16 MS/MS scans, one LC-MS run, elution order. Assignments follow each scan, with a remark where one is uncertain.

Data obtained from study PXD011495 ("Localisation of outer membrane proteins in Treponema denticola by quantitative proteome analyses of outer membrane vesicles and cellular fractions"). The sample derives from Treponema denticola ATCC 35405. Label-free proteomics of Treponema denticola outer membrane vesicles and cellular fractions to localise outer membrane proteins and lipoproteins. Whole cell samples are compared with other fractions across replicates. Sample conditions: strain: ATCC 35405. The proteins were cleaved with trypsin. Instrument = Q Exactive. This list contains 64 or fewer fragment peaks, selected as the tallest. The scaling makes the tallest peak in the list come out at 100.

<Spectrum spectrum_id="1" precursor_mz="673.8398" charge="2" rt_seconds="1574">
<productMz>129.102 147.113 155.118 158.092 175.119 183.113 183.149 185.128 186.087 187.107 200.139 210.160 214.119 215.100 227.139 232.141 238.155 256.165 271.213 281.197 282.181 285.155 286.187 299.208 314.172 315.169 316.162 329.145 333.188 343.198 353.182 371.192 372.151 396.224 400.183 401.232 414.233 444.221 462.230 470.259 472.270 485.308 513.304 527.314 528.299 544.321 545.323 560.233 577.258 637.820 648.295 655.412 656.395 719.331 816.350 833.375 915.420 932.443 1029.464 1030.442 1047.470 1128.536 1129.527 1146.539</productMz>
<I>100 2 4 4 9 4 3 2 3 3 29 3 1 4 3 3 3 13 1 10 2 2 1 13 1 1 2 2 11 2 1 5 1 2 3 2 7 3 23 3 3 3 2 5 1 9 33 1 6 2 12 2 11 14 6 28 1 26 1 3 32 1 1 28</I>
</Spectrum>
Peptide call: AKVDVNAADETGR with an M+1 precursor
ID confidence: 99%
Lower-ranked matches: none close
Modified residues: none
Elemental formula: C54H92N18O22
Calculated mass: 1344.6634 Da
Ion assignments: 1047.470 (y10); 200.139 (b2); 833.375 (y8); 1146.539 (y11); 932.443 (y9); 462.230 (y4); 719.331 (y7); 299.208 (b3); 648.295 (y6); 333.188 (y3); 281.197 (b3-H2O); 175.119 (y1); 414.233 (b4); 577.258 (y5); 816.350 (y8-NH3); 183.113 (b2-NH3); 158.092 (y1-NH3); 1030.442 (y10-NH3); 186.087 (int NA); 232.141 (y2); 400.183 (int DVNA); 485.308 (a5); 444.221 (y4-H2O); 513.304 (b5); 343.198 (int KVD); 637.820 (y12^2); 316.162 (y3-NH3); 282.181 (b3-NH3); 329.145 (int DVN); 285.155 (int VNA); 396.224 (b4-H2O); 271.213 (a3); 372.151 (int NAAD); 915.420 (y9-NH3); 1128.536 (y11-H2O); 560.233 (y5-NH3); 214.119 (int VN); 1029.464 (y10-H2O); 314.172 (int VDV)

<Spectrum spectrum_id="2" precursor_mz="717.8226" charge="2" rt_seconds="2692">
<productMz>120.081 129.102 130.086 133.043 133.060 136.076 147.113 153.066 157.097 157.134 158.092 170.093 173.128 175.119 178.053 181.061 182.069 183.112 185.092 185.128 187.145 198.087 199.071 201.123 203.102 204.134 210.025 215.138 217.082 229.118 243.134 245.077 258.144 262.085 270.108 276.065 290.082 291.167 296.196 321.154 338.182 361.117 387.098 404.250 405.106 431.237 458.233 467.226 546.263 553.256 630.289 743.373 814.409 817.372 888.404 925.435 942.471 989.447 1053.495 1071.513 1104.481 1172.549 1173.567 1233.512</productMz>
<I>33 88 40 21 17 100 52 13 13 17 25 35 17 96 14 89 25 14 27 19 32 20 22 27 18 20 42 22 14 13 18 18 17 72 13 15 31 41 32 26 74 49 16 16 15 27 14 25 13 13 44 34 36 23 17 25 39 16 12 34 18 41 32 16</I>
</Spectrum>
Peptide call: NM(+15.99)TEQALYEYR with an M+1 precursor
ID confidence: 99%
Lower-ranked matches: none close
Modified residues: oxidation on M2
Elemental formula: C61H92N16O22S
Calculated mass: 1432.6293 Da
Ion assignments: 136.076 (imm. Y); 175.119 (y1); 338.182 (y2); 262.085 (b2); 630.289 (y4); 1172.549 (y9); 942.471 (y7); 814.409 (y6); 1071.513 (y8); 743.373 (y5); 321.154 (y2-NH3); 925.435 (y7-NH3); 158.092 (y1-NH3); 467.226 (y3); 198.087 (b2-CH4SO); 1053.495 (y8-H2O)

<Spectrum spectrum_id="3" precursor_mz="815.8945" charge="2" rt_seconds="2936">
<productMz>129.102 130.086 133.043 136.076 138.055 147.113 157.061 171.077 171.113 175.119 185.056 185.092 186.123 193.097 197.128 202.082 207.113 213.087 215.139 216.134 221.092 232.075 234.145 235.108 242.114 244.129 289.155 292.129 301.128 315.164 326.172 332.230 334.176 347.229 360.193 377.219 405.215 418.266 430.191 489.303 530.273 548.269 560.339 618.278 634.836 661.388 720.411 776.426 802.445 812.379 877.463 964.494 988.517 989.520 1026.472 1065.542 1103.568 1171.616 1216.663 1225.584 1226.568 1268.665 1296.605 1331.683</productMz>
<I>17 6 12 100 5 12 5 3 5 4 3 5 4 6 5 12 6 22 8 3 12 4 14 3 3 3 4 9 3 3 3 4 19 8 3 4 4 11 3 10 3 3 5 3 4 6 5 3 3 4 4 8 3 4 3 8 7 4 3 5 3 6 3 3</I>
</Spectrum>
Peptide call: LGYAC(+57.02)TSTDTAAALSK with an M+1 precursor
ID confidence: 99%
Lower-ranked matches: none close
Modified residues: carbamidomethylation on C5
Elemental formula: C68H112N18O26S
Calculated mass: 1628.7716 Da
Ion assignments: 136.076 (imm. Y); 334.176 (b3); 129.102 (y1-H2O); 234.145 (y2); 133.043 (imm. C(cam)); 221.092 (int GY); 147.113 (y1); 418.266 (y4); 489.303 (y5); 292.129 (int GYA); 964.494 (y10); 347.229 (y3); 1065.542 (y11); 661.388 (y7); 207.113 (int YA-CO); 130.086 (y1-NH3); 193.097 (int GY-CO); 560.339 (y6); 171.113 (b2); 405.215 (b4); 877.463 (y9); 232.075 (int AC(+57.02)); 377.219 (a4); 235.108 (int YA); 315.164 (int TAAA); 216.134 (y2-H2O); 244.129 (int TAA); 1296.605 (y13)

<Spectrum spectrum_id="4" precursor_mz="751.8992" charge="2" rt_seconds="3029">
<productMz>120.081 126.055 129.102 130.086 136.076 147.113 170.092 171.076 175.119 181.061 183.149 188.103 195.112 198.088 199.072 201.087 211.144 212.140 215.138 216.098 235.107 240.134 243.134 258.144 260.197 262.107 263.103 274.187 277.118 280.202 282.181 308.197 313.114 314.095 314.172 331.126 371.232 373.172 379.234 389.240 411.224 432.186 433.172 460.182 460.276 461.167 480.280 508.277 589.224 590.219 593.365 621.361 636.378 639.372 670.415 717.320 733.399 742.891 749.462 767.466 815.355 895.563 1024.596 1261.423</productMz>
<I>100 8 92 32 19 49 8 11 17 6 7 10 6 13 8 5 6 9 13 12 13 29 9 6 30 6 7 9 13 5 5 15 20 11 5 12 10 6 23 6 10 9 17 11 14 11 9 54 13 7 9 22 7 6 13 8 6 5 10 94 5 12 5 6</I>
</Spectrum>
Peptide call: QSDFEKPPIAEIK with an M+1 precursor
ID confidence: 99%
Lower-ranked matches: none close
Modified residues: none
Elemental formula: C68H108N16O22
Calculated mass: 1500.7824 Da
Ion assignments: 120.081 (imm. F); 767.466 (y7); 129.102 (y1-H2O); 508.277 (int PPIAE); 147.113 (y1); 130.086 (y1-NH3); 260.197 (y2); 240.134 (int EK-H2O); 379.234 (int PPIA); 621.361 (int PPIAEI); 313.114 (b3-H2O); 308.197 (int PPI); 460.276 (y4); 198.088 (b2-H2O); 235.107 (int DF-CO); 589.224 (b5-H2O); 670.415 (y6); 215.138 (int EI-CO); 277.118 (int FE); 895.563 (y8); 216.098 (b2); 331.126 (b3); 461.167 (b4-NH3); 460.182 (b4-H2O); 314.095 (b3-NH3); 411.224 (int PIAE); 749.462 (y7-H2O); 371.232 (y3-H2O); 188.103 (a2); 243.134 (int EI); 717.320 (b6-H2O); 199.072 (b2-NH3); 263.103 (int DF); 183.149 (int PI-CO); 211.144 (int PI); 389.240 (y3); 258.144 (int EK); 195.112 (int PP); 201.087 (int AE); 314.172 (int IAE); 282.181 (int PIA); 1024.596 (y9); 742.891 (precursor-NH3^2); 815.355 (b7-NH3)

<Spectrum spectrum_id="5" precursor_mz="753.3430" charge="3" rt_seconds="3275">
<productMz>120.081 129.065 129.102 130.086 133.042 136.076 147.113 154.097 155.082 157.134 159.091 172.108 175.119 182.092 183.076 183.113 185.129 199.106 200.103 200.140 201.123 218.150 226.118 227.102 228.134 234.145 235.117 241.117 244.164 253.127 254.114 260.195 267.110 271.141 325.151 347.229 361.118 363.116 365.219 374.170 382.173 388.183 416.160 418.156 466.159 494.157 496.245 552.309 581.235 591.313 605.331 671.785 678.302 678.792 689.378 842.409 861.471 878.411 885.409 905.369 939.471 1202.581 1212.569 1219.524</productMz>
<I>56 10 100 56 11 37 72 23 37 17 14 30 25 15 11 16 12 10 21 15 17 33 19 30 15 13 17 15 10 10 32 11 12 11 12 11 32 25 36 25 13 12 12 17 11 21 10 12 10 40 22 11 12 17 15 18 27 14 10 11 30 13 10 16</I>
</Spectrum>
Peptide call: QAAAGENHE(+14.02)WQHMYPEFAK
ID confidence: 20%
Lower-ranked matches: QAAAGE(+14.02)NHEWQHMYPEFAK (20%)
Ion assignments for the first candidate: 129.102 (y1-H2O); 147.113 (y1); 120.081 (imm. F); 130.086 (y1-NH3); 591.313 (y5); 136.076 (imm. Y); 365.219 (y3); 218.150 (y2); 254.114 (b3-NH3); 172.108 (a2); 227.102 (int PE); 374.170 (int PEF); 200.103 (b2); 201.123 (y2-NH3); 678.792 (b12-NH3^2); 183.113 (y3^2); 1219.524 (b11-NH3); 200.140 (y2-H2O); 182.092 (b2-H2O); 159.091 (imm. W); 382.173 (b5-NH3); 325.151 (b4-NH3); 678.302 (b12-H2O^2); 271.141 (b3); 183.076 (b2-NH3); 905.369 (b9-NH3); 253.127 (b3-H2O); 199.106 (int PE-CO); 129.065 (int AG)

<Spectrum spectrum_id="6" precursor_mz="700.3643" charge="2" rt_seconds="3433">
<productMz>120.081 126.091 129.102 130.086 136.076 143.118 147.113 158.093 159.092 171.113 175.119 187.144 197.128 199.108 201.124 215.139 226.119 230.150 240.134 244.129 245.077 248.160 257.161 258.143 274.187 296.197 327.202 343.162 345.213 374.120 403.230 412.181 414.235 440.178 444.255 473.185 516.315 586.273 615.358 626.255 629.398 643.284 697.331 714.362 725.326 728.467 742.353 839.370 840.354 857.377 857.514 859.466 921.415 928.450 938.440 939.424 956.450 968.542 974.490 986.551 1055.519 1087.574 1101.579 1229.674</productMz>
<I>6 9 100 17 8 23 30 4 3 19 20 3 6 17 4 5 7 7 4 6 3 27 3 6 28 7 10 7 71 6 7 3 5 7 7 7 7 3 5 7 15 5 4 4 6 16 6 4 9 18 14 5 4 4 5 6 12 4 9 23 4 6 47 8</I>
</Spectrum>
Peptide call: (+42.01)-KGDNWVDVVPTK
ID confidence: 75%
Lower-ranked matches: none close
Ion assignments: 129.102 (y1-H2O); 345.213 (y3); 147.113 (y1); 248.160 (y2); 143.118 (a1); 171.113 (b1); 857.377 (b7); 130.086 (y1-NH3); 956.450 (b8); 327.202 (y3-H2O); 840.354 (b7-NH3); 440.178 (b4-NH3); 230.150 (y2-H2O); 626.255 (b5-NH3); 296.197 (int VVP); 343.162 (b3); 742.353 (b6); 725.326 (b6-NH3); 939.424 (b8-NH3); 643.284 (b5); 938.440 (b8-H2O); 1055.519 (b9); 928.450 (a8); 714.362 (a6); 839.370 (b7-H2O); 159.092 (imm. W)

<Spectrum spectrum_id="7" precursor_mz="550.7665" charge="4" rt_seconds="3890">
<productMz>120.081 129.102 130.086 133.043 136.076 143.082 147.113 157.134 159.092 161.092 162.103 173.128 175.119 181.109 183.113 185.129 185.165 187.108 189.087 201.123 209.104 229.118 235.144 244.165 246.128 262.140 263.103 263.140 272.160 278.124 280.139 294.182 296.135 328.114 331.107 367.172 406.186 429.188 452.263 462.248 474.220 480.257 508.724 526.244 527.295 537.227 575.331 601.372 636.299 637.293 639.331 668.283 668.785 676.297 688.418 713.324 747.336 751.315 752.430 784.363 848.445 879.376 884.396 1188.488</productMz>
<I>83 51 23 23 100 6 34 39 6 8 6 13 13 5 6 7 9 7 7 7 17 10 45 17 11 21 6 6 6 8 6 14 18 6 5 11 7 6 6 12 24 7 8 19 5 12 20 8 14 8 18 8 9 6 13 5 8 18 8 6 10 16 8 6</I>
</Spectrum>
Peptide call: ALSAHALSIFGDHQDVMAC(+57.02)R with an M+1 precursor
ID confidence: 99%
Lower-ranked matches: none close
Modified residues: carbamidomethylation on C19
Elemental formula: C93H147N29O29S2
Calculated mass: 2198.0361 Da
Ion assignments: 120.081 (imm. F); 157.134 (a2); 133.043 (imm. C(cam)); 296.135 (int SAH); 244.165 (a3); 879.376 (y7); 636.299 (y5); 175.119 (y1); 537.227 (y4); 462.248 (b5-H2O); 367.172 (int SAHA); 668.785 (y11^2+i); 668.283 (y11^2); 278.124 (int SAH-H2O); 508.724 (y8^2); 185.129 (b2); 480.257 (b5); 406.186 (y3); 1188.488 (y10); 452.263 (a5); 272.160 (b3); 280.139 (int AHA)

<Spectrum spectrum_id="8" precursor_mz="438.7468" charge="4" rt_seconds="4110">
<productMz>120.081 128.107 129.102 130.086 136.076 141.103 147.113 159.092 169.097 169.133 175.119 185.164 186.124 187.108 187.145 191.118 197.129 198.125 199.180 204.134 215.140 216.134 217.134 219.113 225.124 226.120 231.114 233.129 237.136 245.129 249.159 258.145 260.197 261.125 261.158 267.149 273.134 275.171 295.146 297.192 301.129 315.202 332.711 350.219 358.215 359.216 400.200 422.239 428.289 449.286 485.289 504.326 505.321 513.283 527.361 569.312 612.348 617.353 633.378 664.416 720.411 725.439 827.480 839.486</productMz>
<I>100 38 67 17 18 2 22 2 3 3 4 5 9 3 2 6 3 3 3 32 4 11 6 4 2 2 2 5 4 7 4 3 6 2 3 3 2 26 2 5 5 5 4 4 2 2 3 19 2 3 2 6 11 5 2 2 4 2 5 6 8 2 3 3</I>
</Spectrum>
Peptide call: SKVIVHYINQFFAGK with an M+1 precursor
ID confidence: 99%
Lower-ranked matches: none close
Modified residues: none
Elemental formula: C84H127N21O20
Calculated mass: 1749.9566 Da
Ion assignments: 120.081 (imm. F); 129.102 (y1-H2O); 204.134 (y2); 275.171 (y3); 147.113 (y1); 422.239 (y4); 136.076 (imm. Y); 130.086 (y1-NH3); 216.134 (b2); 186.124 (y2-H2O); 191.118 (int FA-CO); 664.416 (b6); 301.129 (int HY); 315.202 (b3); 513.283 (int IVHY); 297.192 (b3-H2O); 350.219 (int IVH); 332.711 (b6^2); 219.113 (int FA); 237.136 (int VH); 258.145 (y3-NH3); 400.200 (int VHY); 827.480 (b7); 449.286 (int VIVH); 187.108 (y2-NH3); 198.125 (b2-H2O); 267.149 (int FF-CO); 273.134 (int HY-CO); 569.312 (y5); 428.289 (b4); 295.146 (int FF); 527.361 (b5)

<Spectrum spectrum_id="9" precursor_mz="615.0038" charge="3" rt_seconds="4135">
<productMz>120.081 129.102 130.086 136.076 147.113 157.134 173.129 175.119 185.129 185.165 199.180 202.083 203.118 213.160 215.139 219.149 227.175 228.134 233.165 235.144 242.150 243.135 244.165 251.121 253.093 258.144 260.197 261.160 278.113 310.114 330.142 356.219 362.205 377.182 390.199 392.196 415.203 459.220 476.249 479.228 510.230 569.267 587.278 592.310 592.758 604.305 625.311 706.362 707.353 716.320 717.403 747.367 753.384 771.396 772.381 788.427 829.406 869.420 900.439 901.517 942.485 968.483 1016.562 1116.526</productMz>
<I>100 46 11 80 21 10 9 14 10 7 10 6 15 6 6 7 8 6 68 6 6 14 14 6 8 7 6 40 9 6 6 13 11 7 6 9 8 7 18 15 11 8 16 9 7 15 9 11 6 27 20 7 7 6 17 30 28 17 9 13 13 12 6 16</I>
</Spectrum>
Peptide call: NKN(+0.98)GETALLLAIQNSQK
ID confidence: 60%
Lower-ranked matches: N(+0.98)KNGETALLLAIQNSQK (35%)
Ion assignments for the first candidate: 129.102 (y1-H2O); 788.427 (y7); 829.406 (b8); 716.320 (b7); 147.113 (y1); 717.403 (y6); 476.249 (y4); 587.278 (y5-NH3); 604.305 (y5); 942.485 (b9); 901.517 (y8); 130.086 (y1-NH3); 362.205 (y3); 415.203 (b8^2); 258.144 (y2-NH3); 459.220 (y4-NH3); 771.396 (y7-NH3); 330.142 (int QNS)

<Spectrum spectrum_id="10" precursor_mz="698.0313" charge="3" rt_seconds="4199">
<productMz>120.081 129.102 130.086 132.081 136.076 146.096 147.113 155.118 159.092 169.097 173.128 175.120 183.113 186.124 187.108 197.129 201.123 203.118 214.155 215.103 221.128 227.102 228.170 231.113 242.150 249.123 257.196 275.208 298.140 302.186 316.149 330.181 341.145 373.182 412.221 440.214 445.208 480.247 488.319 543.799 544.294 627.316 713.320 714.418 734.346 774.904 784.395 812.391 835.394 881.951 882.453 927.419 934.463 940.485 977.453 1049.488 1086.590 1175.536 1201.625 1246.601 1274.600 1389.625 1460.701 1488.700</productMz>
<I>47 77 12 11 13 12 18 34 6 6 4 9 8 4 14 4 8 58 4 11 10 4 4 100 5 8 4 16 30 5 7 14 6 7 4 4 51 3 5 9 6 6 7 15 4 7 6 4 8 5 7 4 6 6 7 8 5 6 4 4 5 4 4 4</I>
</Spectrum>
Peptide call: (+26.02)-FGVDVTFVDTRDPENVKK
ID confidence: 90%
Lower-ranked matches: none close
Modified residues: an acetaldehyde adduct on the N-terminus
Calculated mass: 2091.0637 Da
Mass error: +4.0 ppm
Ion assignments: 231.113 (b2); 129.102 (y1-H2O); 203.118 (a2); 445.208 (b4); 120.081 (imm. F); 298.140 (int DVT-H2O); 147.113 (y1); 275.208 (y2); 714.418 (y6); 187.108 (int VD-CO); 330.181 (b3); 146.096 (a1); 130.086 (y1-NH3); 215.103 (int VD); 221.128 (int TF-CO); 543.799 (y9^2); 183.113 (int VT-H2O); 201.123 (int VT); 249.123 (int TF); 373.182 (int DTR); 882.453 (y15^2+i); 774.904 (y13^2); 316.149 (int DVT); 341.145 (int PEN); 627.316 (b6-H2O); 881.951 (y15^2); 1086.590 (y9); 302.186 (a3); 488.319 (y4); 1246.601 (b11-NH3); 257.196 (y2-H2O); 1201.625 (y10); 228.170 (int VK); 227.102 (int PE); 440.214 (int PENV); 173.128 (int VT-CO)

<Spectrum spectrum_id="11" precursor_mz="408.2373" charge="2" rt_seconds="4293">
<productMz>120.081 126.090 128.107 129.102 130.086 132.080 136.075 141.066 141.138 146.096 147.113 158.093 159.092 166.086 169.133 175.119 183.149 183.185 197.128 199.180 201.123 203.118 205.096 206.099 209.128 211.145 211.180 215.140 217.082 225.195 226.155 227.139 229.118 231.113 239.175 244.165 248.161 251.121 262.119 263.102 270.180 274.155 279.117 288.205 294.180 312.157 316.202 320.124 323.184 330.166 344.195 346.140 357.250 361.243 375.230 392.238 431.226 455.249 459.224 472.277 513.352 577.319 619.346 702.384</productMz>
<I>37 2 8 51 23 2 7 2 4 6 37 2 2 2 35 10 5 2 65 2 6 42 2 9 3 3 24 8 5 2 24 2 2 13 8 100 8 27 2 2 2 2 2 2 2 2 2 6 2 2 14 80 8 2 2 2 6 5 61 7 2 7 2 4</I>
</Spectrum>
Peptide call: (+26.02)-LGFDIPK
ID confidence: 85%
Lower-ranked matches: none close
Modified residues: an acetaldehyde adduct on the N-terminus
Calculated mass: 814.4589 Da
Mass error: +1.4 ppm
Ion assignments: 244.165 (y2); 197.128 (b2); 459.224 (b4); 129.102 (y1-H2O); 120.081 (imm. F); 147.113 (y1); 169.133 (a2); 226.155 (y2-H2O); 130.086 (y1-NH3); 344.195 (b3); 357.250 (y3); 472.277 (y4); 431.226 (a4); 201.123 (int DI-CO); 320.124 (int GFD); 183.149 (int IP-CO); 455.249 (y4-NH3); 211.145 (int IP); 227.139 (y2-NH3); 619.346 (y5); 263.102 (int FD); 316.202 (a3); 229.118 (int DI); 205.096 (int GF)

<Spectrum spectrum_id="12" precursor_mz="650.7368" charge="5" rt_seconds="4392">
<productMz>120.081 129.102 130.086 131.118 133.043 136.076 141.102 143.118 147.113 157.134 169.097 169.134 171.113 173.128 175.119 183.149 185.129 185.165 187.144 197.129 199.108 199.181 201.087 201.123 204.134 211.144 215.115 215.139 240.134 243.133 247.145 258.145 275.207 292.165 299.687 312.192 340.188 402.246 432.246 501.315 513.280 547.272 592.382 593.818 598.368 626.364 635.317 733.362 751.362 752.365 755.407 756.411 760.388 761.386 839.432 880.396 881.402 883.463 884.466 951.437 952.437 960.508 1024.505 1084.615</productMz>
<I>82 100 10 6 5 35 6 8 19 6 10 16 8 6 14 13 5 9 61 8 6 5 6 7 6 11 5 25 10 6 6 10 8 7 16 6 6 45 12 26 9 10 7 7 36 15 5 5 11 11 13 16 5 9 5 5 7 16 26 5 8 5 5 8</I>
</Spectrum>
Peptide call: YKGSLLENGKVFDDSDMHKPLEFPVGLGR with an M+1 precursor
ID confidence: 55%
Lower-ranked matches: none close
Ion assignments: 120.081 (imm. F); 402.246 (y4); 598.368 (y6); 136.076 (imm. Y); 501.315 (y5); 299.687 (y6^2); 175.119 (y1); 240.134 (int GSL-H2O); 258.145 (int GSL); 1084.615 (y10); 292.165 (b2); 340.188 (int PLE); 215.115 (y2-NH3)

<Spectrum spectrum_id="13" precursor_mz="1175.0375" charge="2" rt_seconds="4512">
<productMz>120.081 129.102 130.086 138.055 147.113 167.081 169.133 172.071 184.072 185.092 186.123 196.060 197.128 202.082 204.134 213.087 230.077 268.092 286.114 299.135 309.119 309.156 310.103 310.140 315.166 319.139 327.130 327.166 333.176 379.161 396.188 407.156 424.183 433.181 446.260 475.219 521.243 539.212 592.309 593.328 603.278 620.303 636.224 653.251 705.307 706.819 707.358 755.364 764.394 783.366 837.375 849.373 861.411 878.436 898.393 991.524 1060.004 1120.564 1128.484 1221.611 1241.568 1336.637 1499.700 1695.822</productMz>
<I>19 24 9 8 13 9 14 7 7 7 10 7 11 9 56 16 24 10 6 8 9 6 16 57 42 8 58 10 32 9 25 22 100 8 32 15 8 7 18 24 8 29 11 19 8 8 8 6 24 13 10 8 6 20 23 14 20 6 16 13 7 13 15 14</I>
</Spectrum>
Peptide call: NDPPDNPVYDTELNGNFLEGK with an M+1 precursor
ID confidence: 99%
Lower-ranked matches: none close
Modified residues: none
Elemental formula: C102H150N26O38
Calculated mass: 2347.0604 Da
Ion assignments: 424.183 (b4); 327.130 (b3); 310.140 (int DPP); 204.134 (y2); 315.166 (y3-H2O); 333.176 (y3); 446.260 (y4); 620.303 (int PPDNPV); 396.188 (a4); 764.394 (y7); 230.077 (b2); 593.328 (y5); 129.102 (y1-H2O); 407.156 (b4-NH3); 878.436 (y8); 1060.004 (y19^2); 120.081 (imm. F); 653.251 (b6); 213.087 (int DP); 310.103 (b3-NH3); 475.219 (int PVYD); 1499.700 (y13); 169.133 (int PV-CO); 1695.822 (y15); 991.524 (y9); 147.113 (y1); 1336.637 (y12); 1221.611 (y11); 636.224 (b6-NH3); 197.128 (int PV); 186.123 (y2-H2O); 130.086 (y1-NH3); 202.082 (a2); 309.119 (b3-H2O); 705.307 (int PVYDTE); 299.135 (a3); 319.139 (int GNF); 849.373 (b8); 433.181 (int NGNF); 185.092 (int DP-CO); 172.071 (int NG); 539.212 (b5); 286.114 (int NGN); 1120.564 (y10); 861.411 (y8-NH3)

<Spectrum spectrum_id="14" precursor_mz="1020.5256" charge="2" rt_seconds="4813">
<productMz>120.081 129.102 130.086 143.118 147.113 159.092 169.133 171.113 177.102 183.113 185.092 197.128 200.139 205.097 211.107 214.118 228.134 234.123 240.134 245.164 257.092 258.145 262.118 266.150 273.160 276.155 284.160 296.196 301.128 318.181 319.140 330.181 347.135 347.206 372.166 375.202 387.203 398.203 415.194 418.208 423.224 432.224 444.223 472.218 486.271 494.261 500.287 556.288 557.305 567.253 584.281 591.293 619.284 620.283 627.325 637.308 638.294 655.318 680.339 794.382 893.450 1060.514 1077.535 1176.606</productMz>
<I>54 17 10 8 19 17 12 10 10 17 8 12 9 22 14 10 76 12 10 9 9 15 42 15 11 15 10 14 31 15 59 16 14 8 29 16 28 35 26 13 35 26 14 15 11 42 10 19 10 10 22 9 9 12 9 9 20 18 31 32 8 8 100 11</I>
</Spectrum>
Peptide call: LNFGLGFNVPSVNWAFEK with an M+1 precursor
ID confidence: 99%
Lower-ranked matches: none close
Modified residues: none
Elemental formula: C98H139N23O25
Calculated mass: 2038.0312 Da
Ion assignments: 1077.535 (y9); 228.134 (b2); 319.140 (int NFG); 120.081 (imm. F); 494.261 (y4); 262.118 (int NF); 423.224 (y3); 398.203 (int NVPS); 794.382 (y6); 680.339 (y5); 301.128 (int NW); 372.166 (int NWA); 432.224 (b4); 415.194 (b4-NH3); 205.097 (int FG); 584.281 (int PSVNW); 147.113 (y1); 655.318 (int PSVNWA); 129.102 (y1-H2O); 159.092 (imm. W); 375.202 (b3); 258.145 (y2-H2O); 276.155 (y2); 266.150 (int VPS-H2O); 318.181 (int FGL); 211.107 (b2-NH3); 418.208 (int GFNV); 197.128 (int VP); 234.123 (int NF-CO); 169.133 (int VP-CO); 1176.606 (y10); 284.160 (int VPS); 214.118 (int NV); 177.102 (int FG-CO); 130.086 (y1-NH3); 171.113 (int GL); 200.139 (a2); 637.308 (y11-NH3^2); 143.118 (int GL-CO); 1060.514 (y9-NH3); 893.450 (y7); 347.206 (a3); 185.092 (int PS)

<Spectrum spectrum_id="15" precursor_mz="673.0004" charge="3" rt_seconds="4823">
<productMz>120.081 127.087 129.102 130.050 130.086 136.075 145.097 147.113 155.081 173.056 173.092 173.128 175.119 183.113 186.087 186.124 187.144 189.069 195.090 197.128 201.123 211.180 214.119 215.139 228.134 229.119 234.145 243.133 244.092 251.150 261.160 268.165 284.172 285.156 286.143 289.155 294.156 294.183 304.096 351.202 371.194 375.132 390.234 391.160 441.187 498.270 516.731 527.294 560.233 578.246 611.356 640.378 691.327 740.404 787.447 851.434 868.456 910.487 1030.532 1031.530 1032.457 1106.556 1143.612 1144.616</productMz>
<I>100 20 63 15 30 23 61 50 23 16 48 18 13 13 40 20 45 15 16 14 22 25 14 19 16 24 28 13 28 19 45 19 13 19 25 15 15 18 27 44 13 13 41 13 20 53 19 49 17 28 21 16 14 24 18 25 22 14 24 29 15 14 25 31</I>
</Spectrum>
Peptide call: (+42.01)-NFHHLEETVQEIFGFK
ID confidence: 75%
Lower-ranked matches: none close
Ion assignments: 120.081 (imm. F); 129.102 (y1-H2O); 498.270 (y4); 147.113 (y1); 351.202 (y3); 130.086 (y1-NH3); 578.246 (b4); 851.434 (y7-NH3); 740.404 (y6); 868.456 (y7); 611.356 (y5); 441.187 (b3); 516.731 (b8-H2O^2); 294.183 (y2); 560.233 (b4-H2O); 1032.457 (b8-H2O); 691.327 (b5); 371.194 (int QEI)

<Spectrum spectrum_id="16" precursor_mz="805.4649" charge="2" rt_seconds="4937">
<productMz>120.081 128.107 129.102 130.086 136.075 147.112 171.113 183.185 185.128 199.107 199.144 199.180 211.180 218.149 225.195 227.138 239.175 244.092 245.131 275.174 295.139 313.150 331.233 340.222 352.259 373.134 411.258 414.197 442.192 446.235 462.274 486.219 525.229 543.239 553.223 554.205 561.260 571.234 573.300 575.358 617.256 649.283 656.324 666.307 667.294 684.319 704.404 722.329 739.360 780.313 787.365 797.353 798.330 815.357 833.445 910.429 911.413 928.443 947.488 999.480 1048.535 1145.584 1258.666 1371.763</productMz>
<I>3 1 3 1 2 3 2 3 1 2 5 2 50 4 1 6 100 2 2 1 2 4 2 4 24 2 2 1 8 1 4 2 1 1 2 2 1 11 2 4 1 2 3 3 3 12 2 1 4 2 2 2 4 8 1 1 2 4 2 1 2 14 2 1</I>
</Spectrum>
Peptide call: (+26.02)-VLIIPTNEELMIAK
ID confidence: 85%
Lower-ranked matches: none close
Modified residues: an acetaldehyde adduct on the N-terminus
Calculated mass: 1608.9161 Da
Mass error: -0.5 ppm
Ion assignments: 239.175 (b2); 211.180 (a2); 352.259 (b3); 1145.584 (y10); 684.319 (int PTNEEL); 571.234 (int PTNEE); 442.192 (int PTNE); 462.274 (y4); 575.358 (y5); 218.149 (y2); 313.150 (int PTN); 129.102 (y1-H2O); 147.112 (y1); 373.134 (int NEE); 295.139 (int PTN-H2O); 1258.666 (y11); 486.219 (int NEEL); 331.233 (y3); 171.113 (int PT-CO); 244.092 (int NE); 1048.535 (y9); 573.300 (y10^2); 199.107 (int PT); 947.488 (y8); 704.404 (y6); 245.131 (int LM); 1371.763 (y12); 130.086 (y1-NH3); 833.445 (y7); 185.128 (int IA)